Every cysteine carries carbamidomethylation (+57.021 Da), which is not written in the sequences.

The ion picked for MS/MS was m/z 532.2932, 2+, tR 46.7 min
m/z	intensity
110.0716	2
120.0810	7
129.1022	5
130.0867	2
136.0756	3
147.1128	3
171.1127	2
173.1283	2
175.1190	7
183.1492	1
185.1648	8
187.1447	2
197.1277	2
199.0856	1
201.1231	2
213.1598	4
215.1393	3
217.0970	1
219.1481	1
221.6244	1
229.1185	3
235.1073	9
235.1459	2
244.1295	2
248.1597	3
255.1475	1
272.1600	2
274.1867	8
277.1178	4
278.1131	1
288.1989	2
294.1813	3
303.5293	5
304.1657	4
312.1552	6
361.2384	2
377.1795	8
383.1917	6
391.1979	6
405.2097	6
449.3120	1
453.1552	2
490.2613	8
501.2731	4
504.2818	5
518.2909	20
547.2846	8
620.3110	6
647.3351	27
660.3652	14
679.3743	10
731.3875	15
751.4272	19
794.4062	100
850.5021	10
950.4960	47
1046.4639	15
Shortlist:
1. LGVFELTER (confidence 0.99)
Mods: none | Elemental formula: C48H78N12O15 | Calculated mass: 1062.5710 Da | Precursor mass error: +0.8 ppm | Matched intensity: 52% | Backbone bonds with an ion: 8 of 8 | Protein: SAM-dependent MTase RsmB/NOP-type domain-containing protein (CHLRE_50g761447v5, A0A2K3CMR1) | Organism: Chlamydomonas reinhardtii | Residues whose order the peaks leave open: none
Matched peaks: 794.4062: y6; 950.4960: y8; 647.3351: y5; 518.2909: y4; 175.1190: y1; 120.0810: imm F; 405.2097: y3; 277.1178: int. FE; 501.2731: y4-NH3; 304.1657: y2; 215.1393: int. LT; 171.1127: b2; 187.1447: int. LT-CO; 197.1277: int. LT-H2O

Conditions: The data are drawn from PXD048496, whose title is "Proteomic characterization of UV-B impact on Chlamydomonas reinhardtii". The sample was obtained from Chlamydomonas reinhardtii. Recorded for this sample: material: cells, membrane-enriched pellet; treatment: control (UV-B blocked); time: 16 h; medium: High Salt Medium. Cleavage enzyme: trypsin. These spectra were measured on Q Exactive HF.